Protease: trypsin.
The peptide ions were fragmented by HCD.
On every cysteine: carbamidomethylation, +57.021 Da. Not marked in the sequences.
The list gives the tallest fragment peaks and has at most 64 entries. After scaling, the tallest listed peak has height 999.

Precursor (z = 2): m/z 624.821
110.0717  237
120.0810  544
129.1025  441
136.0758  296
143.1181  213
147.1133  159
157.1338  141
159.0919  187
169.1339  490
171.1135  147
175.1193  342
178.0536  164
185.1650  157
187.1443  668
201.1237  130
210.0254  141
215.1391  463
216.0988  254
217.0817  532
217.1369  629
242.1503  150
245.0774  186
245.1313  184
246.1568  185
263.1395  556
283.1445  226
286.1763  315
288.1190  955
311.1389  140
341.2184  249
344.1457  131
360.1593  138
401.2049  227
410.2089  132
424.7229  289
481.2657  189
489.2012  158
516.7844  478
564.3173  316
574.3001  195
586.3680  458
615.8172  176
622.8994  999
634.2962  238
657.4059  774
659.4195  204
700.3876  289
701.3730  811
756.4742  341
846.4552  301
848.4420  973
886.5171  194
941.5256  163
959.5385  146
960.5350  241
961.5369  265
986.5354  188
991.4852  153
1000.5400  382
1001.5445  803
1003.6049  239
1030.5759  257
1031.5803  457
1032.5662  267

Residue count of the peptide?
A total of 10 residues.

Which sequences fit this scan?
TDALFHEFLR (confidence 0.99)

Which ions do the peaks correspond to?
- 175.1193: y1
- 564.3173: y4
- 701.3730: y5
- 848.4420: y6
- 424.7229: y6++
- 961.5369: y7
- 481.2657: y7++
- 1032.5662: y8
- 516.7844: y8++
- 574.3001: y9++
- 217.0817: b2
- 288.1190: b3
- 401.2049: b4
- 615.8172: p-H2O++
- 110.0717: imm. H
- 120.0810: imm. F

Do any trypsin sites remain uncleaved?
None present.